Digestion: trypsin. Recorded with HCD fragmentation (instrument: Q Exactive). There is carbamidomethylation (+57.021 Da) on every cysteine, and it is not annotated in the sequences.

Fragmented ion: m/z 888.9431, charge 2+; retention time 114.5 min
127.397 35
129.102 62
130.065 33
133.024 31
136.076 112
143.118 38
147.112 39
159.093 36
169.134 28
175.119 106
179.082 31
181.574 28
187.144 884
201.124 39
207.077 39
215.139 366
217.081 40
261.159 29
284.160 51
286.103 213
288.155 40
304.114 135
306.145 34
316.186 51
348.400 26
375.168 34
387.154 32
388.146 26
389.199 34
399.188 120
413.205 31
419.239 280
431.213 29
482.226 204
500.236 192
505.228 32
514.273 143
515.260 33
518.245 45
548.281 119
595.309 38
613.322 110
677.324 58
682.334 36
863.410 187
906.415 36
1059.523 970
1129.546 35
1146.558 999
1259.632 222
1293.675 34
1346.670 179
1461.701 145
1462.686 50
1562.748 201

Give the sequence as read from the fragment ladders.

Charge 2+ and m/z 888.9431 put the neutral mass of the precursor at 1775.872 Da.

We read the y series from the C-terminus, starting from water plus a proton (19.018):
y1 175.119: +156.101 = R
y3 419.239: +244.120 = possibly F + P, or L/I + M (order not shown)
y4 548.281: +129.042 = E
y5 677.324: +129.043 = E
y6 863.410: +186.086 = W
y8 1059.523: +196.113 = possibly P + V (order not shown)
y9 1146.558: +87.035 = S
y10 1259.632: +113.074 = L/I
y11 1346.670: +87.038 = S
y12 1461.701: +115.031 = D
y13 1562.748: +101.047 = T
MH+ minus the last y ion: 214.13 = possibly L/I + T (order not shown)

b series read N-terminus first; origin at a proton (1.007):
b2 215.139: +214.132 = possibly L/I + T (order not shown)
b3 316.186: +101.047 = T
b4 431.213: +115.027 = D
b5 518.245: +87.032 = S

Sequence with mass gaps: [214.132 Da]TDSLS[196.113 Da]WEE[244.120 Da]R. Each L may be isoleucine.

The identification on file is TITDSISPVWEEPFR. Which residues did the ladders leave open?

214.132 Da is TI, whose residues add up to 214.132.
196.113 Da is PV, whose residues add up to 196.121.
244.120 Da is PF, whose residues add up to 244.121.
The peptide's calculated mass is 1775.873 Da.

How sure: firm
Peak identities: W immonium (159.093); y1 (175.119); a2 (187.144); internal-SI (201.124); b2 (215.139); internal-TD (217.081); internal-SPV (284.160); internal-TDS-18 (286.103); internal-SIS (288.155); internal-TDS (304.114); b3 (316.186); b4-18 (413.205); y3 (419.239); b4 (431.213); b5-18 (500.236); b5 (518.245); y4 (548.281); b6-18 (613.322); y5 (677.324); y6 (863.410); y8 (1059.523); y9 (1146.558); y10 (1259.632); y11 (1346.670); y12 (1461.701); y13 (1562.748)